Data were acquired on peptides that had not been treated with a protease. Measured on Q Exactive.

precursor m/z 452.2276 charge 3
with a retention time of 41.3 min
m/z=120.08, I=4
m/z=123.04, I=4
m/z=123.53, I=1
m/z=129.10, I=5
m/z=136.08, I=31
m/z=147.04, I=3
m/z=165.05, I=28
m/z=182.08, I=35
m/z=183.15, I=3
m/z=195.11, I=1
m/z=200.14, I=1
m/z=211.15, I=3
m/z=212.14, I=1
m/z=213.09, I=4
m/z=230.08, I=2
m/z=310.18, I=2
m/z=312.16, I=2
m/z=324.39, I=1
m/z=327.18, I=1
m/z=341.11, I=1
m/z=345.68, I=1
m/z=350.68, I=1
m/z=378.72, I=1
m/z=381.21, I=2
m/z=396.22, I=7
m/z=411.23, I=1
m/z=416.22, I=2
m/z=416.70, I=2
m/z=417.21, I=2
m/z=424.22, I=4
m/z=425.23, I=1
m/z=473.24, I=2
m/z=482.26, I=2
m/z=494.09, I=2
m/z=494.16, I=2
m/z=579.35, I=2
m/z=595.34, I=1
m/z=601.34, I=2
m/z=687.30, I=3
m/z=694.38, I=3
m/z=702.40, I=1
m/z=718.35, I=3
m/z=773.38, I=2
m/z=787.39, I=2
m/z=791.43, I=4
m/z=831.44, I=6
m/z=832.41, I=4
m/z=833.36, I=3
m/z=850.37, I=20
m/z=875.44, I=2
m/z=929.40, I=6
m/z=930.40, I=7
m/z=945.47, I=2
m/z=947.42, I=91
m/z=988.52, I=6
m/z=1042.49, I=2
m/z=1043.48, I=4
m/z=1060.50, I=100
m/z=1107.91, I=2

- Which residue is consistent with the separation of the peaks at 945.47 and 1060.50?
  Delta = 115.03; match: aspartate (D) (residue mass 115.03).

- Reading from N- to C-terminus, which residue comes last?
  Tyrosine, symbol Y.

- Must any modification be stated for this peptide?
  No modifications to list.

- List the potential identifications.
  LPYRATENDIY
How sure: confident, 99%

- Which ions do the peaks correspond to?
  136.08  immonium Y
182.08  y1
183.15  a2
211.15  b2
230.08  int ND
416.22  b7++
473.24  b8++
601.34  b5
702.40  b6
718.35  int PYRATE
831.44  b7
945.47  b8
1042.49  b9-H2O
1043.48  b9-NH3
1060.50  b9
Likely co-fragmented peptide: LPDVVAKY [z=2] - y2 310.18, y3 381.21, y5 579.35, b6 595.34, y6 694.38, y7 791.43